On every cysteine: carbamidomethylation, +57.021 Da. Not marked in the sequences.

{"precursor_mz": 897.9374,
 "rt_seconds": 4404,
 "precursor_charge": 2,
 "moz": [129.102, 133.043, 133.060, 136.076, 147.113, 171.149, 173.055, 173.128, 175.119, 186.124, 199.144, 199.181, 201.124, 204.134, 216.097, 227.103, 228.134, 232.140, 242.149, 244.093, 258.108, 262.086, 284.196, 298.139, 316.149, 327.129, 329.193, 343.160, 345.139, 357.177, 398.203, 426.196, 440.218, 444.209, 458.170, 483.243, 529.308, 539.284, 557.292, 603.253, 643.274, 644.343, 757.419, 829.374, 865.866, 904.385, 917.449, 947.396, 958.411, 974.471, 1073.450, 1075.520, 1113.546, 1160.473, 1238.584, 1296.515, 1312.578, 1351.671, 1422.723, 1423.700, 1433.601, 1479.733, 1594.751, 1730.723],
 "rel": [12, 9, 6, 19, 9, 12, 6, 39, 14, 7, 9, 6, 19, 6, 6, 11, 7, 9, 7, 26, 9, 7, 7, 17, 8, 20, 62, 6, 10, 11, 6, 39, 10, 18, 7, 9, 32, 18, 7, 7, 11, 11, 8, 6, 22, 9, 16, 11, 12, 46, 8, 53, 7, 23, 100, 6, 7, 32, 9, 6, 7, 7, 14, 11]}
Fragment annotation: 133.043 imm C(cam), 136.076 imm Y, 173.055 int. DG, 173.128 a2, 175.119 y1, 201.124 b2, 232.140 y2, 242.149 int. GAI, 244.093 int. DGA, 298.139 b3-H2O, 316.149 b3, 329.193 y3, 343.160 int. VDGA, 357.177 int. DGAI, 426.196 b5-H2O, 444.209 b5, 529.308 y5, 539.284 b6-H2O, 557.292 b6, 644.343 y6, 757.419 y7, 917.449 y8, 974.471 y9, 1075.520 y10, 1238.584 y11, 1351.671 y12, 1479.733 y14, 1594.751 y15
Proposed peptide: TVDGAIYTGCIDSLPGR
Confidence in the match: 0.99
Chemical formula: C76H123N21O27S | Precursor mass error: -0.9 ppm | Matched intensity: 66% | Cleavages seen: 13 of 16 | Protein match: Uncharacterized protein (GL50803_0014458, A8BYY6) | Residues: 71-87 | Organism: Giardia intestinalis | Observed mass: 1793.860 Da | Residues whose order the peaks leave open: T1-V2, G4-A5, S13-L14

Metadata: Taxonomy: Giardia lamblia ATCC 50803. The proteins had been digested by trypsin. The mass spectrometer used was Q Exactive Plus, with HCD as the fragmentation method.